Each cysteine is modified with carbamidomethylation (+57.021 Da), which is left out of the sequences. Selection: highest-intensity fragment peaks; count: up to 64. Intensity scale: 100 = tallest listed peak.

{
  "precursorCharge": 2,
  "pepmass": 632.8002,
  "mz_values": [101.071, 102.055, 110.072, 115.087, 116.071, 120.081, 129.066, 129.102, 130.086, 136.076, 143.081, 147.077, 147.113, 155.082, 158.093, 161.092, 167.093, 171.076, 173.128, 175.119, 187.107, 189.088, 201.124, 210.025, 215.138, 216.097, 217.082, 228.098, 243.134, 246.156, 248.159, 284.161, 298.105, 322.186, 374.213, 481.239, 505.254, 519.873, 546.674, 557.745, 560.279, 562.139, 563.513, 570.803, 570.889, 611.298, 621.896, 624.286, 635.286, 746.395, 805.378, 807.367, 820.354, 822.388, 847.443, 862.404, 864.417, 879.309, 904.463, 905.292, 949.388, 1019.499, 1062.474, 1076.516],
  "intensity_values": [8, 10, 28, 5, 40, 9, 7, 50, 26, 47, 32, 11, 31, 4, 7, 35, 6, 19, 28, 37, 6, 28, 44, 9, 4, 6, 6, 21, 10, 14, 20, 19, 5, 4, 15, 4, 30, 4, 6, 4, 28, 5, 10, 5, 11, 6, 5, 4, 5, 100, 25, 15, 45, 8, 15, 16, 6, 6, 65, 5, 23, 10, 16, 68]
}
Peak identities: y1 = 175.119, y2 = 246.156, y3 = 374.213, y4 = 505.254, y6 = 746.395, y7 = 847.443, y8 = 904.463, y9 = 1019.499, y10 = 1076.516, b2 = 189.088, y1-NH3 = 158.093, b2-H2O = 171.076, b3-H2O = 228.098, a2 = 161.092, p-NH3²⁺ = 624.286, Q immonium = 101.071
Candidates:
1. STGDGTLQMQAR [99%]
Mods: none | Molecular formula: C49H85N17O20S | Theoretical neutral mass: 1263.5877 Da | Intensity explained: 40% | Source protein: Acetyl-CoA carboxylase, putative (Tb08.10K10.720, Q57YR7) | Organism: Trypanosoma brucei | Order not shown by the fragments: S1-T2, L7-Q8

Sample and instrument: Species of origin: Trypanosoma brucei. Sample conditions: material: cells; time: bloodstream form. The proteins underwent trypsin digestion. Acquisition was done on Q Exactive. The software merged each recognised isotope cluster into one peak at charge 1.